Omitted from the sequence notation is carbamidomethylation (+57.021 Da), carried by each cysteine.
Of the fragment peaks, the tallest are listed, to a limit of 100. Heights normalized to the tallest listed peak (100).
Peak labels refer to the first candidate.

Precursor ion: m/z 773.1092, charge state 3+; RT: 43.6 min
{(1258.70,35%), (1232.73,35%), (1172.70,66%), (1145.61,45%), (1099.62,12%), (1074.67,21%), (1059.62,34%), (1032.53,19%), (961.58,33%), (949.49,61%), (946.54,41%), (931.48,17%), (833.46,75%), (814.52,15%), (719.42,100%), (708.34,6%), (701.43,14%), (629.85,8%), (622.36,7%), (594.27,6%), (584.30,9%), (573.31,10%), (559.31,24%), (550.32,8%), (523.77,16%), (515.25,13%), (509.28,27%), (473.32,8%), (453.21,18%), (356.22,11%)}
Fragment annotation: 509.28 [y5], 622.36 [y6], 719.42 [y7], 833.46 [y8], 946.54 [y9], 1059.62 [y10], 1172.70 [y11], 356.22 [b3], 949.49 [b8], 523.77 [b9(2+)], 1145.61 [b10], 573.31 [b10(2+)], 1258.70 [b11], 629.85 [b11(2+)], 931.48 [b8-H2O], 515.25 [b9-NH3(2+)]
Proposed peptide: LLEMGYKNPVLLLNPLGGFTK, 0.99
Modifications: none
Calculated monoisotopic mass: 2316.2916 Da
Precursor mass error: +6.1 ppm
Neutral mass: 2316.306 Da

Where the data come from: Origin (species): Arabidopsis thaliana. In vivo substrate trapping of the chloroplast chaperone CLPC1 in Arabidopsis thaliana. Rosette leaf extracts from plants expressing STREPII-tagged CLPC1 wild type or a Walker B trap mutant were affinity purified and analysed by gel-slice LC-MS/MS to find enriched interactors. Sample details: material: rosette leaf, StrepTactin affinity eluate. Enzyme used for proteolysis: trypsin. MS used: Q Exactive.